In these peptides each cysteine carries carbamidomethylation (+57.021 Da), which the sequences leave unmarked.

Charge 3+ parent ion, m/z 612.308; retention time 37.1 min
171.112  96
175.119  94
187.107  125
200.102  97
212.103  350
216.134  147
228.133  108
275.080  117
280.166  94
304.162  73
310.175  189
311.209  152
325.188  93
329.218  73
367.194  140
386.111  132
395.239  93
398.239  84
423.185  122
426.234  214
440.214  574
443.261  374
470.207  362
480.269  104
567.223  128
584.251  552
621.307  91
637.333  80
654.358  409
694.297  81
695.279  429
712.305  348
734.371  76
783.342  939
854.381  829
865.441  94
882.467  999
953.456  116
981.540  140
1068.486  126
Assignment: SKLNPNIDVAAQNCYK (confident)
PTMs: only the fixed ones
Formula: C78H127N23O26S
Bonds covered: 12 of 15
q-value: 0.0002
Precursor neutral mass: 1833.902 Da
Stretches of unproven order: S1-K2, P5-N6, Y15-K16
Peak annotations:
171.112,int(VA)
200.102,int(AQ)
212.103,int(NP)
216.134,b2
228.133,int(LN)
275.080,int(NC)
310.175,y2
311.209,b3-H2O
325.188,int(LNP)
329.218,b3
426.234,b4-NH3
440.214,int(PNID)
443.261,b4
470.207,y3
567.223,y4-NH3
584.251,y4
637.333,b6-NH3
654.358,b6
695.279,y5-NH3
712.305,y5
783.342,y6
854.381,y7
865.441,b8-NH3
882.467,b8
953.456,y8
981.540,b9
1068.486,y9

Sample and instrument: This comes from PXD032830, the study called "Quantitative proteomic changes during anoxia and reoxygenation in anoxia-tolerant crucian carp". The study asks how the proteome of the anoxia-tolerant crucian carp responds to anoxia and reoxygenation. Brain, heart and liver from fish kept in normoxia, five days of anoxia, or five days of anoxia plus one day of reoxygenation (six fish per group) were analysed by label-free proteomics. Recorded for this sample: organism: Carassius carassius. Digestion was done with trypsin. The experiment used Q Exactive as its mass spectrometer.